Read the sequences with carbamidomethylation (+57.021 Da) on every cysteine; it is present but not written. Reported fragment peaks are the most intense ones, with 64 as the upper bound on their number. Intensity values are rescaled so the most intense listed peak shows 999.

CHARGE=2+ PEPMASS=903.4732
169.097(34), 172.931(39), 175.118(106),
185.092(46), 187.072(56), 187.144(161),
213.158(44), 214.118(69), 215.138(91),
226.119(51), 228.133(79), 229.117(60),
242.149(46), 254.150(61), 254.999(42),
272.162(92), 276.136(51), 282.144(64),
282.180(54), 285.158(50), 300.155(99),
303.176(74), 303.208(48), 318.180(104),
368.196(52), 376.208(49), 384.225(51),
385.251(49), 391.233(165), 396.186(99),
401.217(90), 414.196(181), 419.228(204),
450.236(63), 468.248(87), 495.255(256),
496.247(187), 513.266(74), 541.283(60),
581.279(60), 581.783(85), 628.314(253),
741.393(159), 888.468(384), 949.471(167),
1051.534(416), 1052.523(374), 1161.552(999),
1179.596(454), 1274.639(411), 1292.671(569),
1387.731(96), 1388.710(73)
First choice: TLGFILPDLENPSYAR
Confidence: near certain, 98%
Close rivals: nothing close
Formula: C83H128N20O25; Monoisotopic mass: 1804.9359 Da; Intensity explained: 41%; Backbone bonds with an ion: 8 of 15; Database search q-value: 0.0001; Source protein: Fructose transport system repressor FruR (fruR, Q9HY54); Protein's organism: Pseudomonas aeruginosa
Interpreted peaks: 175.118 = y1, 185.092 = int PS, 187.144 = a2, 215.138 = b2, 229.117 = int DL, 254.150 = b3-H2O, 272.162 = b3, 318.180 = int LGF, 391.233 = a4, 401.217 = b4-H2O, 419.228 = b4, 496.247 = y4, 581.279 = y10(2+), 581.783 = y10(2+) 13C, 949.471 = y8, 1161.552 = y10, 1274.639 = y11, 1387.731 = y12
Likely interfering peptide: EGLNVLQYFISTHGAR, 2+, precursor 902.97. Ions: 187.072 = b2, 300.155 = b3, 303.176 = y3, 414.196 = b4, 513.266 = b5, 541.283 = y5, 628.314 = y6, 741.393 = y7, 888.468 = y8, 1051.534 = y9, 1292.671 = y11

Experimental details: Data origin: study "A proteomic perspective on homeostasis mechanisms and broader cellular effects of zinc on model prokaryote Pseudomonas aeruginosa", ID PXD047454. Species: Pseudomonas aeruginosa PAO1. Recorded for this sample: material: cells; medium: M9 minimal medium; time: 16 h (mid-log phase). Digestion of the proteins employed trypsin. Instrument = Q Exactive.